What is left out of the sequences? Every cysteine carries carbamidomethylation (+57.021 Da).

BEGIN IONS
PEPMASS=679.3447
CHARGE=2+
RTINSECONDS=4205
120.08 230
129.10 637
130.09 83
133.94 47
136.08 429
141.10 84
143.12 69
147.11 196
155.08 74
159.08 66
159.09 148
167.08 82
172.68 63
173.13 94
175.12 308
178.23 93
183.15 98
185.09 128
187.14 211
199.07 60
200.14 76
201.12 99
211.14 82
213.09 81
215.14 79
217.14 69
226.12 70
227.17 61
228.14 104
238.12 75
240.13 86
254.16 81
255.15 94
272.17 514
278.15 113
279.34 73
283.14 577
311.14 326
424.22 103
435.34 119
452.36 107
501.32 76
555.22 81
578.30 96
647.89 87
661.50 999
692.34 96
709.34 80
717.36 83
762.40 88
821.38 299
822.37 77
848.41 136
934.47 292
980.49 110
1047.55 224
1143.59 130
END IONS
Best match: YFLLENNSVMK - 99%
Molecular formula: C62H96N14O18S; Calculated mass: 1356.6748 Da; Share of listed intensity explained: 40%; Backbone bonds with an ion: 7 of 10; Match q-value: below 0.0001; Source protein: Inactive dipeptidyl peptidase 10 (Dpp10, Q6NXK7); Position in protein: 513-523; Species: Mus musculus; Measured neutral mass: 1356.675 Da; Stretches of unproven order: Y1-F2, N7-V9
Peaks accounted for:
- 147.11: y1
- 278.15: y2
- 578.30: y5
- 692.34: y6
- 821.38: y7
- 934.47: y8
- 1047.55: y9
- 311.14: b2
- 424.22: b3
- 129.10: y1-H2O
- 130.09: y1-NH3
- 283.14: a2
- 120.08: immonium F
- 136.08: immonium Y

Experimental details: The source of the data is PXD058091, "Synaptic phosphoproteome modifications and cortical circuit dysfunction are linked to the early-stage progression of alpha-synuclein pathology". Sample source (organism): Mus musculus. Sample conditions: strain: C57; material: sensorimotor cortex homogenate; treatment: monomeric alpha-synuclein (control); time: 3 months post-injection; extract: phosphopeptide enrichment (PolyMAC). Peptides were generated by digestion with trypsin. MS instrument: Orbitrap Fusion Lumos | fragmentation: HCD.